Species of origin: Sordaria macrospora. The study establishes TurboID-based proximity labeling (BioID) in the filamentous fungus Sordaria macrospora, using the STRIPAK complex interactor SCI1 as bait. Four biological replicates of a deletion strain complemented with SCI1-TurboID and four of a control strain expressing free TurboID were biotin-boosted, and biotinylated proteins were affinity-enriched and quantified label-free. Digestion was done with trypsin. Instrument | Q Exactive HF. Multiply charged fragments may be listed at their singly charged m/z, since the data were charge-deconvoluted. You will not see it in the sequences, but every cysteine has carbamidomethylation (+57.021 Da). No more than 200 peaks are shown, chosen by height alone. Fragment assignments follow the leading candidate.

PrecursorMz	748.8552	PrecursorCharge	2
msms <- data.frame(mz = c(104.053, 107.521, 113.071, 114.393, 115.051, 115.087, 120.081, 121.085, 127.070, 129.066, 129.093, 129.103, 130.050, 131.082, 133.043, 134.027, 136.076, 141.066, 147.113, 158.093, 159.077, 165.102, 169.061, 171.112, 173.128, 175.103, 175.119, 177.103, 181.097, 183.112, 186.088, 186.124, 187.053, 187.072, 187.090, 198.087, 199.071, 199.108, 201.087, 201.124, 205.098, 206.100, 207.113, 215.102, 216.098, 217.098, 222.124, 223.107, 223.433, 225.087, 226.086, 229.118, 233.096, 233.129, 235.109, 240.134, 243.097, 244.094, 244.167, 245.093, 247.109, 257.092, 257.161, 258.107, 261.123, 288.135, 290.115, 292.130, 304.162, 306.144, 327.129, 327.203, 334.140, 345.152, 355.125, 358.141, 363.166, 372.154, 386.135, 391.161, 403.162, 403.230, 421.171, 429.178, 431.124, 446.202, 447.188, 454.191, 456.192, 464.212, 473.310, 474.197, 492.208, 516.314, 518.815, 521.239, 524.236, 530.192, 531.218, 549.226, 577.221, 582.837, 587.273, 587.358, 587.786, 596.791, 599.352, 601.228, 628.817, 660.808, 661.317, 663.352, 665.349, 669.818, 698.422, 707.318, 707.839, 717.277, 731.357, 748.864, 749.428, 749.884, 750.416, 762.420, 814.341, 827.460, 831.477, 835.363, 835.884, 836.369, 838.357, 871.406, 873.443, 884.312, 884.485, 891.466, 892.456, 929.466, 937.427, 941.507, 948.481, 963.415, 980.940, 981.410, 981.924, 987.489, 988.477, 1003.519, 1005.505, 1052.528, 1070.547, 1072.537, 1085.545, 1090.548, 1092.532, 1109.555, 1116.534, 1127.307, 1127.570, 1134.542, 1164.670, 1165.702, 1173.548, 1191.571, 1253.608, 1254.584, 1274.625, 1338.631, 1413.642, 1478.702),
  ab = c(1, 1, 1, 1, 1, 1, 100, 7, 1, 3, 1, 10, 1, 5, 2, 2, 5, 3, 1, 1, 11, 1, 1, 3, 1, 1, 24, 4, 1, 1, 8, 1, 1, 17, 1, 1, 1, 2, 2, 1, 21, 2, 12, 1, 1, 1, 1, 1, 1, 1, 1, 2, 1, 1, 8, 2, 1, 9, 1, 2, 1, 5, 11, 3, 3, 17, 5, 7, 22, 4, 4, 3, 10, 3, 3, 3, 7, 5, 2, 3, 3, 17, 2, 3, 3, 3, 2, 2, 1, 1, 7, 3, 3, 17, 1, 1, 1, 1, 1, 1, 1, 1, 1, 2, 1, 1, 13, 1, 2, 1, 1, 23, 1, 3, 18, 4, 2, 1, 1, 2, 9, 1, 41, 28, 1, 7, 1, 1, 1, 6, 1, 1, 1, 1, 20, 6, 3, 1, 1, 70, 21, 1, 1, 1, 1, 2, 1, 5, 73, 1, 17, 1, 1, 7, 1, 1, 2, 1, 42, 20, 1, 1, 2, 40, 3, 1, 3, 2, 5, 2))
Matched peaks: imm M at 104.053 | GG internal at 115.051 | imm F at 120.081 | imm F M+1 at 121.085 | a2 at 131.082 | b2-H2O at 141.066 | y1-NH3 at 158.093 | b2 at 159.077 | GE-H2O internal at 169.061 | y1 at 175.119 | FG-CO internal at 177.103 | GE internal at 187.072 | EV-CO internal at 201.124 | FG internal at 205.098 | FG internal M+1 at 206.100 | SF-CO internal at 207.113 | SF-H2O internal at 217.098 | EV internal at 229.118 | SF internal at 235.109 | GEG internal at 244.094 | VM[Oxidation] internal at 247.109 | b3-H2O at 288.135 | SFG internal at 292.130 | y2 at 304.162 | b3 at 306.144 | FGE internal at 334.140 | b4-H2O at 345.152 | b4 at 363.166 | FGEG internal at 391.161 | y3 at 403.230 | SFGE internal at 421.171 | a5 at 464.212 | b5-H2O at 474.197 | b5 at 492.208 | y4 at 516.314 | a6 at 521.239 | b6-H2O at 531.218 | b6 at 549.226 | y11-H2O 2+ at 587.273 | y5-CH4SO at 599.352 | y12-H2O 2+ at 660.808 | y12-NH3 2+ at 661.317 | y5 at 663.352 | y12 2+ at 669.818 | y6-CH4SO at 698.422 | b8-H2O at 717.277 | y6 at 762.420 | y7-CH4SO at 827.460 | y7-H2O at 873.443 | y8-CH4SO at 884.485 | y7 at 891.466 | y9-CH4SO at 941.507 | y8 at 948.481 | b10 at 981.410 | y9-H2O at 987.489 | y9-NH3 at 988.477 | y9 at 1005.505 | y10-CH4SO at 1070.547 | y10-H2O at 1116.534 | y11-CH4SO at 1127.570 | y10 at 1134.542 | y11-H2O at 1173.548 | y11 at 1191.571 | y12 at 1338.631
Proposed sequence: ASFGEGGEVM[Oxidation]LVER
Chance of being right: 0.99
Modified residues: oxidation on M10
Molecular formula: C63H101N17O23S
Theoretical neutral mass: 1495.6977 Da
Intensity explained: 74%
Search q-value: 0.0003
Protein match: Uncharacterized protein (SMACR_01282, A0A8S8ZXI4)
Position in protein: 238-251
Order not fixed by the main ion series: A1-S2